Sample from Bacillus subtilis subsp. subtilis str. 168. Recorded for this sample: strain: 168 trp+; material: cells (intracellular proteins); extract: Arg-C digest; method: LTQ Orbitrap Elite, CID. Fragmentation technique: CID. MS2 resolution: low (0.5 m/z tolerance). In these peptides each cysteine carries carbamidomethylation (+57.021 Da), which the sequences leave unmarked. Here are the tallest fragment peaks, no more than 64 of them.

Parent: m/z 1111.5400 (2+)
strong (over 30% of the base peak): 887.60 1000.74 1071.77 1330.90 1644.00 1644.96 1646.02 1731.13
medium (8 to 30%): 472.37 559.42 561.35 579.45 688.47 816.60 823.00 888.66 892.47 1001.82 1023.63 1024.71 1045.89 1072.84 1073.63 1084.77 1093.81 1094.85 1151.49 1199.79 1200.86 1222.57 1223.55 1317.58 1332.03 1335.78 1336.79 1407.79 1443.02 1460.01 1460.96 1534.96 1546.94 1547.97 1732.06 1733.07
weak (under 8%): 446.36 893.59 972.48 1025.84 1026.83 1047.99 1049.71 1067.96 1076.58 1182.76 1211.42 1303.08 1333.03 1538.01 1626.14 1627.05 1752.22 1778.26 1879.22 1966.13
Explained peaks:
446.36  y4
559.42  y5
688.47  y6
816.60  y7
887.60  y8
1000.74  y9
1071.77  y10
1199.79  y11
1330.90  y12
1460.01  y13
1546.94  y14
1644.00  y15
1731.13  y16
1047.99  y19²⁺
579.45  b5
892.47  b8
1023.63  b9
1222.57  b11
1335.78  b12
1534.96  b14
1024.71  b19²⁺
1182.76  y11-NH3
561.35  b5-H2O
888.66  y8+i
893.59  b8+i
1001.82  y9+i
1072.84  y10+i
1200.86  y11+i
1223.55  b11+i
1332.03  y12+i
1336.79  b12+i
1460.96  y13+i
1547.97  y14+i
1644.96  y15+i
1732.06  y16+i
Leading candidate: KESFSPSEMQAIAQELASLR - very high, 99%
Modified residues: none
Chemical formula: C95H156N26O33S
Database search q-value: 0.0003
Measured neutral mass: 2221.065 Da